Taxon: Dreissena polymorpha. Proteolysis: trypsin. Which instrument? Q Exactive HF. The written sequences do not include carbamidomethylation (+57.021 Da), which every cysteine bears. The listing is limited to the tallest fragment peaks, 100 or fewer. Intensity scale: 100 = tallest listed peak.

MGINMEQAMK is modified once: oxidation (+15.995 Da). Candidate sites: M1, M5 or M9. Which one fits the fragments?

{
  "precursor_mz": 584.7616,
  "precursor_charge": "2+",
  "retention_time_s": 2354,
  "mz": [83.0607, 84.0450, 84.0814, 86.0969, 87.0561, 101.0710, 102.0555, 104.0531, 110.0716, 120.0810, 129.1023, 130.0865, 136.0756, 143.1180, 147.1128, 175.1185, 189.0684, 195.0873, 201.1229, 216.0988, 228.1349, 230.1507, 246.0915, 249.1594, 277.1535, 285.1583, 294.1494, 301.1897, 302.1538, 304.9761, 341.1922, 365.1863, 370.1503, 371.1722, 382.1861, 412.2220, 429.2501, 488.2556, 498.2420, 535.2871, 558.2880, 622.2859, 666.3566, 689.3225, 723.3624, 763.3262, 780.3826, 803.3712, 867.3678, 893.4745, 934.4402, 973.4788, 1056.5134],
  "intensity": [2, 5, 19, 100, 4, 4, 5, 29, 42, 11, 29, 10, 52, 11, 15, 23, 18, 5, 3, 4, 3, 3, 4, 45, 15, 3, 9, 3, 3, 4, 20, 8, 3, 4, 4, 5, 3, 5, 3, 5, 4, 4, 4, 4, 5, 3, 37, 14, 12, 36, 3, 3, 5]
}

Compatible with y(2) at 294.1494, y(3) at 365.1863 and y(5) at 622.2859: M9. Not compatible: M5. The fragment evidence, b(2) at 189.0684, y(2) at 294.1494 and y(7) at 867.3678, agrees with M9 but not with M1. M9 is the modified position, so the peptide reads MGINMEQAM[+15.9949]K.

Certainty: near certain
Peak assignments: {"imm E-H2O": 84.0450, "imm K-NH3": 84.0814, "imm L/I": 86.0969, "imm N": 87.0561, "imm Q": 101.0710, "imm E": 102.0555, "imm M": 104.0531, "y(1)-H2O": 129.1023, "y(1)-NH3": 130.0865, "y(1)": 147.1128, "b(2)": 189.0684, "y(2)-CH4SO": 230.1507, "internal GIN": 285.1583, "y(2)": 294.1494, "y(3)-CH4SO": 301.1897, "b(3)": 302.1538, "y(3)": 365.1863, "y(5)-CH4SO": 558.2880, "y(5)": 622.2859, "y(7)-CH4SO": 803.3712, "y(7)": 867.3678, "y(9)-CH4SO": 973.4788}